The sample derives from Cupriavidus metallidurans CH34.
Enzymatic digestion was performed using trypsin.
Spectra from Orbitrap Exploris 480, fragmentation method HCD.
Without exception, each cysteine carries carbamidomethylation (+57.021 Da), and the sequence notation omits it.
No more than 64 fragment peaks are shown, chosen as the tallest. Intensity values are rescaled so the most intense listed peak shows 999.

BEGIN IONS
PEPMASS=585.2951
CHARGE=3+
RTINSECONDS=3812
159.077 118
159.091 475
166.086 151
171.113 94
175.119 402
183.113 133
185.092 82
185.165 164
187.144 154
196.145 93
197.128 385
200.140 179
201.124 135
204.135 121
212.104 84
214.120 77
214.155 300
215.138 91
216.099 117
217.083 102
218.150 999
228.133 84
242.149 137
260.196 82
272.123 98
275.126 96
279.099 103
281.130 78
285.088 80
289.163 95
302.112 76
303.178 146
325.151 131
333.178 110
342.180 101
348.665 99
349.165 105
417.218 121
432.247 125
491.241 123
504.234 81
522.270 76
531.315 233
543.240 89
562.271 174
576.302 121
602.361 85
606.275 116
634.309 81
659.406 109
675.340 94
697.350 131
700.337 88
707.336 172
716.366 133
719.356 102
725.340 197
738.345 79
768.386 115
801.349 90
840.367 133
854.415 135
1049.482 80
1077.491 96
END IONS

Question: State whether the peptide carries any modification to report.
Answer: Yes, the peptide carries oxidation on M4.

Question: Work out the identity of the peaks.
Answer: 218.150 y2 +AK, 333.178 y3 +D, 432.247 y4 +V, 531.315 y5 +V, 659.406 y6 +K, 576.302 y10++, 707.336 y12++ +M(ox)D, 242.149 b2 +QL, 200.140 y2-H2O, 201.124 y2-NH3, 801.349 b7-H2O, 214.155 a2

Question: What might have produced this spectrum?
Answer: QLVM(ox)DSEEFKVVDAK
Est. probability: 99%
Not ruled out: none in contention
Looks chimeric with: AAWDYAMAGGR (2+, m/z 584.76): 175.119 y1, 289.163 y3, 491.241 y5, 725.340 y7, 840.367 y8